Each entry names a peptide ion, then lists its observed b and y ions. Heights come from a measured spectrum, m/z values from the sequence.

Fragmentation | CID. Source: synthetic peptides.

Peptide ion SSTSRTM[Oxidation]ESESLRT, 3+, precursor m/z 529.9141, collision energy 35
175.071, 40 [b2]
276.119, 27 [b3]
346.682, 13 [y6++]
384.171, 27 [b7++]
389.251, 40 [y3]
448.693, 53 [b8++]
476.283, 227 [y4]
484.721, 93 [y8++]
492.209, 53 [b9++]
519.252, 40 [b5]
556.730, 67 [b10++]
600.246, 40 [b11++]
605.325, 133 [y5]
613.296, 80 [y10++]
620.300, 13 [b6]
656.812, 253 [y11++]
692.357, 80 [y6]
707.336, 1000 [y12++]
734.838, 53 [b13++]
750.852, 53 [y13++]
821.400, 40 [y7]

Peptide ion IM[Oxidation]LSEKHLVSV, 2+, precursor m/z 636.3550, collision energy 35
205.118, 24 [y2]
261.127, 95 [b2]
374.211, 48 [b3]
406.237, 119 [y7++]
484.765, 190 [b8++]
506.295, 48 [y9++]
534.299, 1000 [b9++]
554.330, 71 [y5]
577.816, 333 [b10++]
579.813, 95 [y10++]
590.285, 119 [b5]
682.425, 71 [y6]
811.467, 48 [y7]
898.499, 95 [y8]
968.523, 95 [b8]
1011.583, 143 [y9]
1067.592, 71 [b9]

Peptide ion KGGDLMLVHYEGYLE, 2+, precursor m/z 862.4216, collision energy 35
261.145, 20 [y2]
358.172, 30 [b4]
407.728, 10 [b8++]
424.208, 20 [y3]
455.701, 20 [y7++]
471.256, 30 [b5]
476.258, 20 [b9++]
481.229, 20 [y4]
505.235, 10 [y8++]
557.789, 20 [b10++]
602.297, 100 [b6]
610.272, 30 [y5]
622.311, 60 [b11++]
627.297, 20 [y10++]
650.821, 60 [b12++]
683.839, 30 [y11++]
715.381, 190 [b7]
732.353, 600 [b13++]
741.353, 40 [y12++]
769.863, 30 [y13++]
773.335, 70 [y6]
788.895, 1000 [b14++]
798.374, 100 [y14++]
814.449, 230 [b8]
910.394, 180 [y7]
951.508, 110 [b9]
1009.463, 60 [y8]
1114.571, 70 [b10]
1122.547, 60 [y9]
1243.614, 70 [b11]
1253.587, 30 [y10]
1300.635, 10 [b12]
1366.671, 40 [y11]
1463.699, 30 [b13]
1481.698, 30 [y12]
1595.741, 40 [y14]

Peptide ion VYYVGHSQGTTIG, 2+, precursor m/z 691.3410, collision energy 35
263.139, 47 [b2]
290.171, 47 [y3]
426.202, 78 [b3]
448.240, 31 [y5]
525.271, 47 [b4]
546.759, 31 [b10++]
560.275, 156 [y11++]
576.299, 31 [y6]
582.292, 31 [b5]
597.283, 281 [b11++]
641.807, 31 [y12++]
653.825, 1000 [b12++]
663.331, 62 [y7]
719.351, 31 [b6]
800.390, 16 [y8]
806.383, 31 [b7]
857.411, 141 [y9]
934.442, 172 [b8]
956.480, 109 [y10]
991.463, 31 [b9]
1092.511, 172 [b10]
1119.543, 125 [y11]
1193.559, 234 [b11]

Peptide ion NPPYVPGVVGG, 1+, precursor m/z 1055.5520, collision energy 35
472.219, 20 [b4]
485.272, 910 [y6]
571.287, 320 [b5]
584.340, 110 [y7]
668.340, 20 [b6]
725.362, 20 [b7]
747.404, 10 [y8]
824.430, 650 [b8]
844.456, 350 [y9]
923.499, 680 [b9]
941.509, 1000 [y10]
980.520, 150 [b10]

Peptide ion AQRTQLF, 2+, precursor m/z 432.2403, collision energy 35
166.086, 650 [y1]
200.103, 70 [b2]
279.170, 290 [y2]
293.159, 50 [b5++]
332.692, 100 [y5++]
349.701, 920 [b6++]
356.204, 110 [b3]
396.722, 50 [y6++]
407.229, 20 [y3]
457.252, 40 [b4]
508.277, 50 [y4]
585.310, 430 [b5]
664.378, 210 [y5]
698.394, 1000 [b6]

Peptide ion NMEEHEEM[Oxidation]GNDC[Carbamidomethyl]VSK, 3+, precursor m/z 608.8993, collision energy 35
234.145, 40 [y2]
246.091, 70 [b2]
247.126, 10 [y4++]
375.133, 30 [b3]
463.689, 40 [y8++]
493.244, 40 [y4]
523.681, 50 [b8++]
552.192, 30 [b9++]
592.732, 30 [y10++]
661.261, 50 [y11++]
666.727, 30 [b11++]
722.314, 30 [y6]
725.782, 170 [y12++]
770.277, 10 [b6]
779.335, 90 [y7]
790.304, 1000 [y13++]
796.277, 50 [b13++]
839.793, 30 [b14++]
855.824, 80 [y14++]
899.320, 20 [b7]
926.371, 20 [y8]

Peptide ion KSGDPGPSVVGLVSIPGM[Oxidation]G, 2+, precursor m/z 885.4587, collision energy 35
280.096, 10 [y3]
377.149, 630 [y4]
388.183, 50 [b4]
485.235, 20 [b5]
490.233, 30 [y5]
491.254, 10 [b11++]
577.265, 40 [y6]
676.333, 40 [y7]
697.388, 60 [b15++]
745.914, 20 [b16++]
774.425, 20 [b17++]
789.417, 20 [y8]
825.410, 50 [b9]
846.439, 40 [y9]
847.943, 90 [b18++]
924.479, 80 [b10]
945.507, 30 [y10]
1094.584, 90 [b12]
1193.652, 230 [b13]
1280.684, 50 [b14]
1382.735, 100 [y15]
1393.769, 1000 [b15]

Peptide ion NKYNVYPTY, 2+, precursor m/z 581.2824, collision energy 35
182.081, 50 [y1]
243.145, 30 [b2]
283.129, 30 [y2]
380.182, 480 [y3]
406.208, 20 [b3]
440.222, 30 [b7++]
490.745, 310 [b8++]
520.251, 40 [b4]
543.245, 990 [y4]
619.320, 1000 [b5]
642.313, 30 [y5]
756.356, 20 [y6]
782.383, 550 [b6]
879.436, 20 [b7]
919.420, 90 [y7]
980.484, 110 [b8]

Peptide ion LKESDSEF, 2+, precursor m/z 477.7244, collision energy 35
166.086, 511 [y1]
229.634, 11 [b4++]
242.186, 330 [b2]
295.129, 57 [y2]
330.664, 80 [b6++]
371.229, 80 [b3]
382.161, 102 [y3]
395.185, 136 [b7++]
421.182, 23 [y7++]
458.261, 250 [b4]
497.188, 45 [y4]
573.288, 159 [b5]
584.220, 57 [y5]
660.320, 57 [b6]
713.262, 375 [y6]
789.362, 1000 [b7]
841.357, 57 [y7]

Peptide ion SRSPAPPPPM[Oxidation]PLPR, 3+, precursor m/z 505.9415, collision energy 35
175.119, 10 [y1]
241.658, 20 [y4++]
244.140, 20 [b2]
272.172, 20 [y2]
298.661, 310 [b6++]
331.172, 30 [b3]
347.188, 670 [b7++]
363.702, 80 [y6++]
395.714, 620 [b8++]
412.228, 500 [y7++]
428.225, 10 [b4]
444.240, 70 [b9++]
460.755, 270 [y8++]
482.309, 260 [y4]
499.262, 1000 [b5]
517.758, 260 [b10++]
544.800, 10 [y10++]
593.326, 10 [y11++]
596.315, 120 [b6]
622.826, 10 [b12++]
629.344, 40 [y5]
636.842, 20 [y12++]
693.368, 190 [b7]
726.397, 510 [y6]
790.421, 10 [b8]
823.449, 410 [y7]
920.502, 160 [y8]

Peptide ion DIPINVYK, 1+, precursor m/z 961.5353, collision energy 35
310.176, 30 [y2]
326.171, 10 [b3]
409.245, 40 [y3]
439.255, 10 [b4]
523.287, 110 [y4]
553.298, 50 [b5]
636.372, 20 [y5]
652.366, 210 [b6]
733.424, 1000 [y6]
815.430, 80 [b7]
846.508, 510 [y7]

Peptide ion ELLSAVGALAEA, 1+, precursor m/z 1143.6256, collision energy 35
531.277, 20 [y6]
613.356, 80 [b6]
630.346, 70 [y7]
670.377, 10 [b7]
701.383, 20 [y8]
741.414, 260 [b8]
788.415, 30 [y9]
854.498, 540 [b9]
901.499, 40 [y10]
925.535, 700 [b10]
1054.578, 1000 [b11]

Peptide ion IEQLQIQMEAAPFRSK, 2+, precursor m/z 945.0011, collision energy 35
371.193, 100 [b3]
390.246, 30 [y3]
484.277, 70 [b4]
518.766, 30 [y9++]
537.314, 20 [y4]
582.795, 20 [y10++]
612.335, 110 [b5]
634.367, 1000 [y5]
639.337, 20 [y11++]
703.366, 30 [y12++]
705.404, 370 [y6]
725.419, 130 [b6]
759.909, 100 [y13++]
776.441, 360 [y7]
823.938, 370 [y14++]
828.432, 10 [b14++]
853.478, 70 [b7]
871.948, 70 [b15++]
888.459, 110 [y15++]
905.484, 290 [y8]
984.518, 60 [b8]
1036.524, 350 [y9]
1113.561, 80 [b9]
1164.583, 560 [y10]
1184.598, 130 [b10]
1255.635, 240 [b11]
1277.667, 460 [y11]
1405.726, 280 [y12]
1499.756, 10 [b13]
1518.810, 80 [y13]
1646.868, 30 [y14]
1655.857, 40 [b14]
1742.889, 20 [b15]